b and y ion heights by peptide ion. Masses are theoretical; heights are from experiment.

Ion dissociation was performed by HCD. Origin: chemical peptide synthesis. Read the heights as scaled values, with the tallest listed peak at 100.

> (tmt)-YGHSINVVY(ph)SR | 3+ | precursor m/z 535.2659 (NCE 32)
337.677	100% = b4²⁺
817.360	75% = y6
451.240	67% = b6²⁺
294.161	65% = b3²⁺
604.249	63% = y4
703.317	34% = y5
505.181	25% = y3
587.314	24% = b3
674.346	23% = b4
500.774	19% = b7²⁺
450.255	17% = b2
394.219	13% = b5²⁺
930.444	11% = y7
175.119	6% = y1
1017.477	5% = y8
262.151	3% = y2
787.430	3% = b5
901.473	3% = b6
302.628	2% = y4²⁺
393.234	2% = b1
550.309	2% = b8²⁺
409.184	1% = y6²⁺
671.823	1% = b9²⁺

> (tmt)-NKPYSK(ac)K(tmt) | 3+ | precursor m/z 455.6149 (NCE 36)
472.308	100% = b2
633.413	90% = y3
376.276	71% = y1
546.381	33% = y2
796.477	31% = y4
447.268	30% = y5²⁺
285.184	17% = b3²⁺
317.210	9% = y3²⁺
893.529	9% = y5
273.694	6% = y2²⁺
398.742	5% = y4²⁺
732.424	2% = b4

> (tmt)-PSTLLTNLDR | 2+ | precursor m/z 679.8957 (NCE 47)
175.119	100% = y1
515.303	39% = b3
628.387	36% = b4
414.255	13% = b2
741.471	12% = b5
290.146	7% = y2
517.273	6% = y4
618.321	6% = y5
403.230	5% = y3
842.518	4% = b6
731.405	3% = y6
844.489	3% = y7
956.561	3% = b7
945.536	2% = y8
1032.568	2% = y9

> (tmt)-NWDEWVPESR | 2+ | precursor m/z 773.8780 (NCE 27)
773.394	100% = y6
262.151	35% = y2
645.319	21% = b3
902.437	13% = y7
488.246	12% = y4
1059.510	11% = b6
344.213	7% = b1
175.119	6% = y1
1285.605	6% = b8
960.441	5% = b5
530.292	3% = b2
587.315	2% = y5
1017.464	2% = y8
1203.543	2% = y9

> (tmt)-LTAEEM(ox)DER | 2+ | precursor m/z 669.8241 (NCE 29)
304.162	100% = y2
1035.487	49% = b7
175.119	13% = y1
343.254	12% = b1
644.382	10% = b4
773.424	10% = b5
996.394	8% = y8
1164.529	7% = b8
695.266	5% = y5
444.302	4% = b2
566.224	4% = y4
515.339	3% = b3
895.346	3% = y7
920.460	3% = b6

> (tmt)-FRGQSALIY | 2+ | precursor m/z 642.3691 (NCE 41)
876.489	100% = b6
438.748	96% = b6²⁺
495.290	53% = b7²⁺
403.230	48% = b5²⁺
989.573	47% = b7
805.452	32% = b5
182.081	20% = y1
590.361	10% = b3
295.165	8% = y2
533.340	8% = b2
359.714	6% = b4²⁺
551.832	6% = b8²⁺
377.239	4% = b1
718.420	3% = b4

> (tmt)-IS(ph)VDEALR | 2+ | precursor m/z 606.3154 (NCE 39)
175.119	100% = y1
488.283	98% = y4
359.240	46% = y3
343.254	33% = b1
702.378	16% = y6
603.310	10% = y5
853.391	10% = b5
288.203	8% = y2
724.348	7% = b4
924.428	5% = b6
510.253	3% = b2

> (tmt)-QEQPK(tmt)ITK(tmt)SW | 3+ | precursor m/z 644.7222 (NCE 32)
659.418	100% = y7²⁺
615.330	60% = b3
787.969	57% = y9²⁺
487.271	46% = b2
723.448	42% = y8²⁺
750.435	41% = y4
535.324	36% = b5²⁺
358.229	31% = b1
591.866	28% = b6²⁺
642.390	20% = b7²⁺
863.519	20% = y5
649.387	17% = y3
864.535	7% = b9²⁺
1220.777	6% = y6
610.892	4% = y6²⁺
1069.641	4% = b5
205.097	3% = y1
1283.772	3% = b7

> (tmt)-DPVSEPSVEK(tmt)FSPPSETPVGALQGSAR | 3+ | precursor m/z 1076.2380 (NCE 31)
345.197	100% = b1
880.977	100% = b12²⁺
733.884	50% = y15²⁺
837.461	50% = b11²⁺
1235.661	50% = y22²⁺
1441.759	50% = y26²⁺
1466.760	50% = y15
757.393	25% = b5
763.927	25% = b10²⁺

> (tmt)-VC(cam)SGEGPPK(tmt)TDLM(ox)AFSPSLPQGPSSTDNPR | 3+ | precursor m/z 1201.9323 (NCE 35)
793.916	100% = b11²⁺
1155.539	98% = y11
386.215	51% = y3
1452.708	36% = y14
762.365	30% = b5
850.458	29% = b12²⁺
329.239	25% = b1
930.428	25% = y9
819.387	22% = b6
959.494	18% = b14²⁺
272.172	17% = y2
685.879	16% = b9²⁺
873.406	16% = y8
1539.740	15% = y15
1033.029	14% = b15²⁺
1076.545	14% = b16²⁺
923.976	13% = b13²⁺
578.273	12% = y11²⁺
175.119	11% = y1
489.269	11% = b2
1268.623	8% = y12
576.301	7% = b3
1225.129	7% = b19²⁺
736.403	6% = b10²⁺
1058.486	6% = y10
1168.587	6% = b18²⁺
1355.655	6% = y13
633.323	5% = b4
726.857	5% = y14²⁺
1686.808	5% = y16
1757.845	5% = y17
501.242	4% = y4
916.440	4% = b7
634.815	3% = y12²⁺
689.321	3% = y6
1586.825	3% = b11
602.289	2% = y5
776.353	2% = y7

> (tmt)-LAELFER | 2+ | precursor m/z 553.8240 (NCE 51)
543.334	100% = b3
175.119	73% = y1
414.291	53% = b2
343.254	40% = b1
656.418	12% = b4
564.314	11% = y4
304.162	7% = y2
451.230	5% = y3
764.394	5% = y6
693.357	2% = y5

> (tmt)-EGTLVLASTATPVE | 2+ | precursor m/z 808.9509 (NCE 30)
344.182	100% = y3
729.434	43% = b5
842.518	34% = b6
1273.720	33% = b11
913.556	29% = b7
445.229	19% = y4
1172.672	16% = b10
1000.588	15% = b8
247.129	13% = y2
630.366	12% = b4
1101.635	8% = b9
517.282	4% = b3
148.060	3% = y1
359.213	2% = b1

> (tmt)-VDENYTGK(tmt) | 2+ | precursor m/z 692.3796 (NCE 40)
376.276	100% = y1
444.266	100% = b2
697.408	65% = y4
433.297	58% = y2
534.345	51% = y3
329.239	44% = b1
687.351	38% = b4
573.308	33% = b3
940.494	30% = y6
850.414	22% = b5
811.451	16% = y5
1055.521	14% = y7
951.462	10% = b6
1008.484	9% = b7